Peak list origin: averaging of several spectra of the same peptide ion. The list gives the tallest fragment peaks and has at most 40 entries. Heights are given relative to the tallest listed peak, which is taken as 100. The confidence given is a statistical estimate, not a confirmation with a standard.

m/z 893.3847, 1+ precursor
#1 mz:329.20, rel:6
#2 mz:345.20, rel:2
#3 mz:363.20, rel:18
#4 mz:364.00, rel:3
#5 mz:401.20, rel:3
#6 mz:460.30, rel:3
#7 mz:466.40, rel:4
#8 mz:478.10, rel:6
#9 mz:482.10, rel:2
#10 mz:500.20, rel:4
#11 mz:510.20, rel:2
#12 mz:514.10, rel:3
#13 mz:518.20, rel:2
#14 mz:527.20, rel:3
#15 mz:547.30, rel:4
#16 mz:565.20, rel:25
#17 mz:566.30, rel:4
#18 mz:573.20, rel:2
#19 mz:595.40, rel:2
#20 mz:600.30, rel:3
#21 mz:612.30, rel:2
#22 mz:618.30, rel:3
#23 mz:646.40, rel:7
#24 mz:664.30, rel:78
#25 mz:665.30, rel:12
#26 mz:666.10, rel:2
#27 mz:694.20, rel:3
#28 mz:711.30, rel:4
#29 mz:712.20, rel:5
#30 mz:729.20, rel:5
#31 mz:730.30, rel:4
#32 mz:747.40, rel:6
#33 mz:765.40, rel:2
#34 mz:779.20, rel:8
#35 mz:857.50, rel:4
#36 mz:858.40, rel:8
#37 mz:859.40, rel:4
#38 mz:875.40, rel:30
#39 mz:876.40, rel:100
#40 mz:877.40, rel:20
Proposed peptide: NDVSDSEK [99%]
Modifications: none | Chemical formula: C34H56N10O18 | Bonds covered: 3 of 7 | Species: Escherichia coli | Residues the ladder does not order: N1-D2, S4-D5, S6-K8
Peak identities:
#1 mz:329.20, rel:6, annotation:?
#2 mz:345.20, rel:2, annotation:?
#3 mz:363.20, rel:18, annotation:y3
#4 mz:364.00, rel:3, annotation:?
#5 mz:401.20, rel:3, annotation:?
#6 mz:460.30, rel:3, annotation:?
#7 mz:466.40, rel:4, annotation:?
#8 mz:478.10, rel:6, annotation:?
#9 mz:482.10, rel:2, annotation:?
#10 mz:500.20, rel:4, annotation:?
#11 mz:510.20, rel:2, annotation:?
#12 mz:514.10, rel:3, annotation:?
#13 mz:518.20, rel:2, annotation:?
#14 mz:527.20, rel:3, annotation:?
#15 mz:547.30, rel:4, annotation:?
#16 mz:565.20, rel:25, annotation:y5
#17 mz:566.30, rel:4, annotation:y5+i
#18 mz:573.20, rel:2, annotation:?
#19 mz:595.40, rel:2, annotation:?
#20 mz:600.30, rel:3, annotation:?
#21 mz:612.30, rel:2, annotation:?
#22 mz:618.30, rel:3, annotation:?
#23 mz:646.40, rel:7, annotation:?
#24 mz:664.30, rel:78, annotation:y6
#25 mz:665.30, rel:12, annotation:y6+i
#26 mz:666.10, rel:2, annotation:?
#27 mz:694.20, rel:3, annotation:?
#28 mz:711.30, rel:4, annotation:?
#29 mz:712.20, rel:5, annotation:?
#30 mz:729.20, rel:5, annotation:?
#31 mz:730.30, rel:4, annotation:?
#32 mz:747.40, rel:6, annotation:?
#33 mz:765.40, rel:2, annotation:?
#34 mz:779.20, rel:8, annotation:?
#35 mz:857.50, rel:4, annotation:?
#36 mz:858.40, rel:8, annotation:?
#37 mz:859.40, rel:4, annotation:?
#38 mz:875.40, rel:30, annotation:parent-18
#39 mz:876.40, rel:100, annotation:parent-17
#40 mz:877.40, rel:20, annotation:?

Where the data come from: The sample under study is from Escherichia coli. For these spectra the fragmentation method was CID. The fragment scans are low resolution (about ±0.5 m/z).